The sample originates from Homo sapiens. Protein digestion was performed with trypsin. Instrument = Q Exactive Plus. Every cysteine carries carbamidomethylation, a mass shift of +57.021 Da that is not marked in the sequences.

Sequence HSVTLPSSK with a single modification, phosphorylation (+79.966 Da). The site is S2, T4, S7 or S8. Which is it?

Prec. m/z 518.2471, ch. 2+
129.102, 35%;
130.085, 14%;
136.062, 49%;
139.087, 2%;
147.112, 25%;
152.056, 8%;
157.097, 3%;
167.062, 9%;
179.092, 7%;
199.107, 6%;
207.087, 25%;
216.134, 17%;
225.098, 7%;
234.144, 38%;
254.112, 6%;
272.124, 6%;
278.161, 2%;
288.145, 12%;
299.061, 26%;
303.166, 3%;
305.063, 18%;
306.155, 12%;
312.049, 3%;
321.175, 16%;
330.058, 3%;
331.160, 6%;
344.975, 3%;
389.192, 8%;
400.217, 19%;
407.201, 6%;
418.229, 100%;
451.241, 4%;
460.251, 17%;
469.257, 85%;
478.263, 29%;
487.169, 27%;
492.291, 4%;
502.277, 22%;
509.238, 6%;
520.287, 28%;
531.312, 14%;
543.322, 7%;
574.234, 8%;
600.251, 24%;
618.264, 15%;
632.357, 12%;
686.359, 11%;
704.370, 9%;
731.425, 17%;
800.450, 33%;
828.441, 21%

The ions b2 at 305.063, y6 at 632.357 and y7 at 731.425 fit S2 and not T4. S2 fits b2 at 305.063, y4 at 418.229 and y7 at 731.425; the alternative, S7, fails to. On the basis of y2 at 234.144, b2 at 305.063 and y4 at 418.229, the site that fits is S2, not S8. The modified residue is S2: HS[+79.9663]VTLPSSK.

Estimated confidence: 99%
Identified fragments:
147.112  y1 +K
234.144  y2 +S
321.175  y3 +S
418.229  y4 +P
531.312  y5 +L
632.357  y6 +T
731.425  y7 +V
305.063  b2 +HS[+79.9663]
618.264  b5 +VTL
129.102  y1-H2O
130.085  y1-NH3
216.134  y2-H2O
303.166  y3-H2O
400.217  y4-H2O
800.450  y8-H3PO4
207.087  b2-H3PO4
306.155  b3-H3PO4
407.201  b4-H3PO4
487.169  b4-H2O
520.287  b5-H3PO4
600.251  b5-H2O
704.370  b7-H3PO4
469.257  precursor-H3PO4^2+
509.238  precursor-H2O^2+
254.112  internal-PSS-H2O
272.124  internal-PSS